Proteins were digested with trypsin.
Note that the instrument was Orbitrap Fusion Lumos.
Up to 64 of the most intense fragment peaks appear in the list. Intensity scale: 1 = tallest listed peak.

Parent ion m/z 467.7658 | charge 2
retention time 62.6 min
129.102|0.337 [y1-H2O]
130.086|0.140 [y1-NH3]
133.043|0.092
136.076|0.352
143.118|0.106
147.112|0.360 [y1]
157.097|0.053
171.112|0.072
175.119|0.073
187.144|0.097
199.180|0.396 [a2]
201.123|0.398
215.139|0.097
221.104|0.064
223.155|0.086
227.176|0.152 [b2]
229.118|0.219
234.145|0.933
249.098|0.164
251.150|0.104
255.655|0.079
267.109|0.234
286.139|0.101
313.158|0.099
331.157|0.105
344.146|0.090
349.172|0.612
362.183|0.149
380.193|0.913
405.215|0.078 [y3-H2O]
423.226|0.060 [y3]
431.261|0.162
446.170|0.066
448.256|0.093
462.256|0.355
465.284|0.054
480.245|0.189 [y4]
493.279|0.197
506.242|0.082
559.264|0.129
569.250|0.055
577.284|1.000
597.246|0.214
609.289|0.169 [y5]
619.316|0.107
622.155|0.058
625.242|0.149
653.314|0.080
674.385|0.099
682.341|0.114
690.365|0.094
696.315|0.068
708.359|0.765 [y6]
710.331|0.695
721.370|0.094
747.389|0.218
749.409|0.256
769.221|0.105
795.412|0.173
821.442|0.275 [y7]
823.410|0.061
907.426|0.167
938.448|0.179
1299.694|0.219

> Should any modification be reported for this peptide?
Nope.

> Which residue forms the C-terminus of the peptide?
Lysine, K.

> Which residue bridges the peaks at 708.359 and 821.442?
Taking the difference yields 113.083, in agreement with leucine or isoleucine (L/I), residue mass 113.084.

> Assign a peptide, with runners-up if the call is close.
IIVEGFEK, very high, 99%
Likely interfering peptide: LEHIC(+57.02)GLDIDSK (3+, m/z 467.23): y2 (234.145); y3 (349.172); b3 (380.193); y4 (462.256); b4 (493.279); y5 (577.284); y6 (690.365); b6 (710.331); y7 (747.389); b7 (823.410); y8 (907.426); b8 (938.448)